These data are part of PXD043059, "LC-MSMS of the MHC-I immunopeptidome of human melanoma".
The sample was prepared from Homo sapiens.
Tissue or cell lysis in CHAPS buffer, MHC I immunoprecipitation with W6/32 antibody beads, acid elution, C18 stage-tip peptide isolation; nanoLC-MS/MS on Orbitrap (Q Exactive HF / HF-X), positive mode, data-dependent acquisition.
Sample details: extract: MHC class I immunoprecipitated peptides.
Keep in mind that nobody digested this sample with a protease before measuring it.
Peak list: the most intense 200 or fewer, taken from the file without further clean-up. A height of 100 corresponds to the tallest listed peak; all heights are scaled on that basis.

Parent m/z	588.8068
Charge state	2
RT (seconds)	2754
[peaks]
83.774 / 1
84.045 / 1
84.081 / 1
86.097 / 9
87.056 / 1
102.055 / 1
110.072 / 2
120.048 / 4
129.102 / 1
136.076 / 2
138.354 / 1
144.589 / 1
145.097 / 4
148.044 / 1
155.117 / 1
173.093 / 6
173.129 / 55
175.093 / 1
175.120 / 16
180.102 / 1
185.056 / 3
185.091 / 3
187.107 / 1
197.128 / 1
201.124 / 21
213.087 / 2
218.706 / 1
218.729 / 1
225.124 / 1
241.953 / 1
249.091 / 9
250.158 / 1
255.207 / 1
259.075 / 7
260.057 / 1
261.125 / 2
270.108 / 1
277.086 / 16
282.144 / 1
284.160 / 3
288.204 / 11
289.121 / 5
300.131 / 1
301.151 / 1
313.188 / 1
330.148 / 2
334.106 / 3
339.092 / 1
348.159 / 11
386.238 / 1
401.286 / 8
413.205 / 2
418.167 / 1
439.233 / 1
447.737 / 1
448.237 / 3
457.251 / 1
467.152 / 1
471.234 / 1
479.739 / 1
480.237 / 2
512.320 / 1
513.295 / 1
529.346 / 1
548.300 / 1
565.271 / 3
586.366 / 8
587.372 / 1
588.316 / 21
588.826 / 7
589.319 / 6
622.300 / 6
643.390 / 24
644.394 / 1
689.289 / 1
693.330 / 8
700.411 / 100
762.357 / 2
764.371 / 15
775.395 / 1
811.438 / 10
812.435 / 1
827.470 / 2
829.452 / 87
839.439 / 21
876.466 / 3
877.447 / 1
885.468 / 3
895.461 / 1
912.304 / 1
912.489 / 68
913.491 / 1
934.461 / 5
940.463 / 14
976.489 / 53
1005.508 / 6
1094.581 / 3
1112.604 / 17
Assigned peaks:
* 175.120 = y1
* 288.204 = y2
* 401.286 = y3
* 529.346 = y4
* 586.366 = y5
* 643.390 = y6
* 700.411 = y7
* 829.452 = y8
* 976.489 = y9
* 201.124 = b2
* 348.159 = b3
* 512.320 = y4-NH3
* 811.438 = y8-H2O
* 912.489 = y9-CH4SO
* 479.739 = y9-H2O^2
* 480.237 = y9-NH3^2
* 284.160 = b3-CH4SO
* 330.148 = b3-H2O
* 413.205 = b4-CH4SO
* 173.129 = a2
* 249.091 = M(+15.99)E-CO internal
* 259.075 = M(+15.99)E-H2O internal
* 261.125 = IM(+15.99) internal
* 277.086 = M(+15.99)E internal
* 300.131 = GGGQ internal
* 334.106 = M(+15.99)EG internal
* 84.045 = imm E-H2O
* 86.097 = imm L/I
* 102.055 = imm E
* 587.372 = y5 13C
* 644.394 = y6 13C
* 812.435 = y8-H2O 13C
* 913.491 = y9-CH4SO 13C
Interpretation: SIM(+15.99)EGGGQILR
Confidence: 0.99
Elemental formula: C48H85N15O17S
Error: +1.9 ppm
Explained intensity: 72%
Bonds covered: 9 of 10
Precursor neutral mass: 1175.599 Da